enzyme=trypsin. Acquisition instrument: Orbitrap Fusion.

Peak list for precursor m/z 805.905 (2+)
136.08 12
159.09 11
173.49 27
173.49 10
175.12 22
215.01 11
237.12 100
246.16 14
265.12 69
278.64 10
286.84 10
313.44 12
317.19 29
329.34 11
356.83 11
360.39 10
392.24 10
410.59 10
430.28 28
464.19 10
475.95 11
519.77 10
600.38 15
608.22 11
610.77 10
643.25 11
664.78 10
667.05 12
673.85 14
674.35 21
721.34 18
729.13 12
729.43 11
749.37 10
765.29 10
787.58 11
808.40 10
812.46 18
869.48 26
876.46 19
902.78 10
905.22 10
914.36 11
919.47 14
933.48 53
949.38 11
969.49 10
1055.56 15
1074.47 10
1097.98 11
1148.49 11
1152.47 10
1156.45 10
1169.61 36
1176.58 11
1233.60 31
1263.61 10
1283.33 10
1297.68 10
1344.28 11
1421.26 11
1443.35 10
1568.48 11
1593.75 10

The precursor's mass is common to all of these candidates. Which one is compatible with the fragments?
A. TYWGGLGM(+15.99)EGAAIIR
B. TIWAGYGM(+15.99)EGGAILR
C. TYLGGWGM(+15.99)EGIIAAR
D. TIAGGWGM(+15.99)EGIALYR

TYLGGWGM(+15.99)EGIIAAR, labeled C. Matched b and y ions: 7 for A, 3 for B, 12 for C and 1 for D.

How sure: very strong
Peak annotations: a2 = 237.12; b2 = 265.12; y9 = 933.48; y12-CH4SO = 1169.61; y12 = 1233.60; y3 = 317.19; y4 = 430.28; y9-CH4SO = 869.48; y1 = 175.12; y13++ iso1 = 674.35; y8 = 876.46; y8-CH4SO = 812.46; y10-CH4SO = 1055.56; y6 = 600.38; y13++ = 673.85; y2 = 246.16; immonium Y = 136.08; y7 = 729.43; immonium W = 159.09; y11 = 1176.58